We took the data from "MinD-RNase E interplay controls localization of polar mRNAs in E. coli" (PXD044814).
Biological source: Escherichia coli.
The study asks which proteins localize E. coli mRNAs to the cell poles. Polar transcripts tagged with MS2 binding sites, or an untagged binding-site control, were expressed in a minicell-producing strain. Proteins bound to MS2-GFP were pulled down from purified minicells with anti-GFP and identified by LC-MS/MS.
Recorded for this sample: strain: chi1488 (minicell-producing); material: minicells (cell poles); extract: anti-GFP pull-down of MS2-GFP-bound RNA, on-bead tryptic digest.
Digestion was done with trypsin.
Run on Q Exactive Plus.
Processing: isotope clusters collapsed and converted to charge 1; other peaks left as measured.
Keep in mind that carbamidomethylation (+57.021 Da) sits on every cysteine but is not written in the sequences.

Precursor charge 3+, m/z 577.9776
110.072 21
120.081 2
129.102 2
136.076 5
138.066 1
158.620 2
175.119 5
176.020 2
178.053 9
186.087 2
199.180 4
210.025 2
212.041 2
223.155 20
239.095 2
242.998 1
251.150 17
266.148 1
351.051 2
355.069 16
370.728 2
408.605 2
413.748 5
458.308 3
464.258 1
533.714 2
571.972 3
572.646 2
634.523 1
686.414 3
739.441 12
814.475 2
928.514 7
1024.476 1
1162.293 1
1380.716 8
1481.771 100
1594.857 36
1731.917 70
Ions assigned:
1481.771	y12
1731.917	prec
1594.857	y13
110.072	imm H
223.155	a2
251.150	b2
1380.716	y11
413.748	y7^2
175.119	y1
136.076	imm Y
571.972	prec-H2O^3
458.308	y4
Suggested sequence: HITYYLDRPDVLAR
Confidence: 90%
Modifications: none
Chemical formula: C79H122N22O22
Theoretical neutral mass: 1730.9104 Da
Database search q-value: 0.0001
Source protein: Aminopeptidase N (pepN, P04825)
Location: 127-140
Precursor neutral mass: 1730.911 Da